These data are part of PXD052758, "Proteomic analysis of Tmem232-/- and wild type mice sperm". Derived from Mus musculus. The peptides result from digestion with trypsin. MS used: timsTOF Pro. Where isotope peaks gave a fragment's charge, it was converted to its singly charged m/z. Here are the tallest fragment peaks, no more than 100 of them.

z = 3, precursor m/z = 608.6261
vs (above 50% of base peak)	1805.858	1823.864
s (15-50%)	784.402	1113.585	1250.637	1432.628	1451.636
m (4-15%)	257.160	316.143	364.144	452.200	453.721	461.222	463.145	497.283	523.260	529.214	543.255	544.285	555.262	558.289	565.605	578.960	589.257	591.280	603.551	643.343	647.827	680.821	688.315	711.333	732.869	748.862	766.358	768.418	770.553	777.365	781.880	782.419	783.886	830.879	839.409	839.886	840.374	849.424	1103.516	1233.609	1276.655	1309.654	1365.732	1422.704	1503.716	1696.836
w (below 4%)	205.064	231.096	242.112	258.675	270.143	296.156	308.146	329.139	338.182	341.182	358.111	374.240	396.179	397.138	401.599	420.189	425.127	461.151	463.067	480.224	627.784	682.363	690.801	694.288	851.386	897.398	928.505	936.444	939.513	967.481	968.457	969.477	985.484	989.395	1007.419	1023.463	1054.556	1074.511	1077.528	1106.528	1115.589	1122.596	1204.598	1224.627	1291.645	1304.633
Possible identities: {"EEDSLHWQRPGDVQK": "probable"}
Molecular formula: C78H118N24O27
Calculated monoisotopic mass: 1822.8598 Da
Mass error: -1.8 ppm
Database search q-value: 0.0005
Protein's organism: Mus musculus
Neutral mass: 1822.856 Da
Peak annotations:
mz,ion
231.096,a2
257.160,y2-H2O
338.182,internal-SLH
374.240,y3
461.151,b4
591.280,b9++
643.343,y6
682.363,y11++
766.358,b13-H2O++
782.419,y7-NH3
830.879,b14-NH3++
839.409,y14-NH3++
1007.419,b8-H2O
1113.585,y9
1233.609,y10-NH3
1250.637,y10
1432.628,b12-H2O
1823.864,prec